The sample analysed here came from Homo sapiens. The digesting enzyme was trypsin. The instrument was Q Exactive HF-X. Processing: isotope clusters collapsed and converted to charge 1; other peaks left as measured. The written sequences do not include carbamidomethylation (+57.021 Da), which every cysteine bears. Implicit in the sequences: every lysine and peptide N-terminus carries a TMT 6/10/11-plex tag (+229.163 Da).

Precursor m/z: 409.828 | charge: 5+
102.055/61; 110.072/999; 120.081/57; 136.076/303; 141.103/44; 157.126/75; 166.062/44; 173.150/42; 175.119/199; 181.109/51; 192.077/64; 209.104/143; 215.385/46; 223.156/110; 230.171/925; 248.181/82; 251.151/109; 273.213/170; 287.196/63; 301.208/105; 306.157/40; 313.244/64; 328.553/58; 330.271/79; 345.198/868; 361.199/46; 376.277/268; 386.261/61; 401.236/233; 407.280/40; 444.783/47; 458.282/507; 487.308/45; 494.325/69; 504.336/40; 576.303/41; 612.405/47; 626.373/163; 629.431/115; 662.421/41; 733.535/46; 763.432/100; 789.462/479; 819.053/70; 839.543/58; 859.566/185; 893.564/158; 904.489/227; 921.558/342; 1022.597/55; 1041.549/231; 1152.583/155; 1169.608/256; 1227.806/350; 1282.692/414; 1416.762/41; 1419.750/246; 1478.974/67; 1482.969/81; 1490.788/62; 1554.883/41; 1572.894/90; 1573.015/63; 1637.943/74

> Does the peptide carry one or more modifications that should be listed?
None to report.

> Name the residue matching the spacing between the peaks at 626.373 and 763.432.
Peak-to-peak difference 137.059; matches histidine (H), residue mass 137.059.

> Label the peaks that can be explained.
| m/z | ion |
|---|---|
| 175.12 | y1 |
| 629.43 | y3 |
| 789.46 | y4 |
| 904.49 | y5 |
| 1041.55 | y6 |
| 1169.61 | y7 |
| 1282.69 | y8 |
| 1419.75 | y9 |
| 1490.79 | y10 |
| 345.20 | b1 |
| 458.28 | b2 |
| 626.37 | b4 |
| 763.43 | b5 |
| 612.41 | y3-NH3 |
| 1152.58 | y7-NH3 |
| 576.30 | y7-H2O 2+ |
| 181.11 | int. AH-CO |
| 209.10 | int. AH |
| 223.16 | int. HL-CO |
| 251.15 | int. HL |
| 306.16 | int. PAH |
| 110.07 | imm. H |
| 230.17 | cleaved tag |

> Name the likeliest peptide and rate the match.
DLPAHLQHDCPKR
Probability correct: 99%

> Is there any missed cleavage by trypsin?
1 missed, following K12.

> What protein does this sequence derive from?
TNF receptor-associated factor 4 (TRAF4, Q9BUZ4), residues 125 to 137.

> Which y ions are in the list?
y1, y3, y4, y5, y6, y7, y8, y9 and y10.

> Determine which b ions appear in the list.
b1, b2, b4 and b5.